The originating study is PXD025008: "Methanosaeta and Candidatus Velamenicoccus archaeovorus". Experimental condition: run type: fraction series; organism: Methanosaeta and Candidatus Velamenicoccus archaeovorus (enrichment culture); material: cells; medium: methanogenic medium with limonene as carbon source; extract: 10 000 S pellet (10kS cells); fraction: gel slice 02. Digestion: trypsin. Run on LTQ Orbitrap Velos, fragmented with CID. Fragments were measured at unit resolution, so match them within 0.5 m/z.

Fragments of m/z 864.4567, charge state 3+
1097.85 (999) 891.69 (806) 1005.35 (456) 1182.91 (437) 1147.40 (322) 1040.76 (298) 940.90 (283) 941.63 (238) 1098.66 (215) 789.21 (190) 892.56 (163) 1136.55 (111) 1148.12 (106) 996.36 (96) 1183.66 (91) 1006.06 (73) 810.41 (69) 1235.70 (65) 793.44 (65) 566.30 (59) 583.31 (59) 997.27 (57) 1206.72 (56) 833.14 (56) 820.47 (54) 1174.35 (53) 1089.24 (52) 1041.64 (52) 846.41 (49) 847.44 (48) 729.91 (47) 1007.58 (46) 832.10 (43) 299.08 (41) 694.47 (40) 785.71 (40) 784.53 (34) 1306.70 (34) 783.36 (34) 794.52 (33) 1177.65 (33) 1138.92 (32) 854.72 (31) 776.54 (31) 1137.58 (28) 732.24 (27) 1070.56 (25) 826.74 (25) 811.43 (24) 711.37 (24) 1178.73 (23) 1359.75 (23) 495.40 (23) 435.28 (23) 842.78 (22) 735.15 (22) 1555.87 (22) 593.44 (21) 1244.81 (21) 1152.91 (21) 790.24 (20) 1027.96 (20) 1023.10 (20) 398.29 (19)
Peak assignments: [(299.08, "b3"), (398.29, "b4"), (566.30, "b6-NH3"), (583.31, "b6"), (711.37, "b7"), (735.15, "y13(2+)"), (784.53, "y6"), (785.71, "y14(2+)"), (789.21, "y22(3+)"), (793.44, "b8-NH3"), (794.52, "b8-NH3 isotope"), (810.41, "b8"), (891.69, "y16(2+)"), (940.90, "y17(2+)"), (996.36, "y18-H2O(2+) or y18-NH3(2+)"), (1005.35, "y18(2+)"), (1040.76, "y19(2+)"), (1097.85, "y20(2+)"), (1147.40, "y21(2+)"), (1182.91, "y22(2+)")]
Hits: {"NIAVNAQVPDTTALVNADEPNLRR": 0.99}
PTMs: none | Chemical formula: C109H183N35O38 | Calculated monoisotopic mass: 2590.3463 Da | Precursor error: +0.7 ppm | Matched intensity: 65% | Bond coverage: 10 of 23 | Measured neutral mass: 2590.348 Da | Stretches of unproven order: N1-I2, P9-D10, T12-D18, E19-R24